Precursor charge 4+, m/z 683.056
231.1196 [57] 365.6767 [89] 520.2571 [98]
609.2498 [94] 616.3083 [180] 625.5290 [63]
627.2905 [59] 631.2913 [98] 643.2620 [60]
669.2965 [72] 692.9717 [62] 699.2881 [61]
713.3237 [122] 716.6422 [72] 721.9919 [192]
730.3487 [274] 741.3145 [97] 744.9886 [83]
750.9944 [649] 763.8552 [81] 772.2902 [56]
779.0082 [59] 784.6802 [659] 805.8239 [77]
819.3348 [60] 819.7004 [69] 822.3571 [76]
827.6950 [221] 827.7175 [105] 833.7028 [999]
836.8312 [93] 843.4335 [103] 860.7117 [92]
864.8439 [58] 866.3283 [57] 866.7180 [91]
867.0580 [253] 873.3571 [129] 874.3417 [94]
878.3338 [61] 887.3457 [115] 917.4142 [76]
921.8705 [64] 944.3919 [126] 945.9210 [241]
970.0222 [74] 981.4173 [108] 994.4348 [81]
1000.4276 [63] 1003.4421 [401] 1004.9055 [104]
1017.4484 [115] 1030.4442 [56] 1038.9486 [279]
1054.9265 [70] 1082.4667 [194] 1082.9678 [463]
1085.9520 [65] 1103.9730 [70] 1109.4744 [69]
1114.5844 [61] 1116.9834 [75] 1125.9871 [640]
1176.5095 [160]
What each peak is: none
First choice: no peptide assigned
Measured neutral mass: 2728.195 Da

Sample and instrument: The peptides come from proteins digested with trypsin. The instrument in this experiment was timsTOF Pro.